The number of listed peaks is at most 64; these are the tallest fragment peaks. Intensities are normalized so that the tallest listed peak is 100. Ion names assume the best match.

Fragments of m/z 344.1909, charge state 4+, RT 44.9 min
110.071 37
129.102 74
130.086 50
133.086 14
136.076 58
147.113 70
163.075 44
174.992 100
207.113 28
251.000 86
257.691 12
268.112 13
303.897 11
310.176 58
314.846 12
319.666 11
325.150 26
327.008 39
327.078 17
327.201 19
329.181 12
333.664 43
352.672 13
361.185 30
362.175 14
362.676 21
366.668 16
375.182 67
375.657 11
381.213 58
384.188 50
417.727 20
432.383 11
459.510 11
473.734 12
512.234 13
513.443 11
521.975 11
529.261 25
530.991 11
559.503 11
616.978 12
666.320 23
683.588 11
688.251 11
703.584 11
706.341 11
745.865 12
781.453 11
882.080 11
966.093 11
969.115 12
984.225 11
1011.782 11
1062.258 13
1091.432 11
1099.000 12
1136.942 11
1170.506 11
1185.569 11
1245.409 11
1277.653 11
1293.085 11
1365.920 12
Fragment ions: 147.113 (y1 +K); 310.176 (y2 +Y); 381.213 (y3 +A); 329.181 (b3 +KEA); 529.261 (b5 +AE); 666.320 (b6 +H); 333.664 (b6++); 384.188 (b7++ +T); 129.102 (y1-H2O); 130.086 (y1-NH3); 512.234 (b5-NH3); 325.150 (b6-NH3++); 375.182 (b7-H2O++); 110.071 (imm H); 136.076 (imm Y)
Proposed sequence: KEAAEHTLLAYK
Reliability: 99%
Next best: none
Monoisotopic mass: 1372.7351 Da | Intensity explained: 44% | Bonds covered: 7 of 11 | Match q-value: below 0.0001 | Taxon: Chlamydomonas reinhardtii | Observed mass: 1372.734 Da

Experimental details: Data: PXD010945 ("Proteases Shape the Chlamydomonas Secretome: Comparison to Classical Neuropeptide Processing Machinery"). The sample material stems from Chlamydomonas reinhardtii. Recorded for this sample: material: soluble secretome of mating gametes; extract: SDS-PAGE gel slice, tryptic digest. The sample was digested using trypsin. Data acquired on Orbitrap Fusion.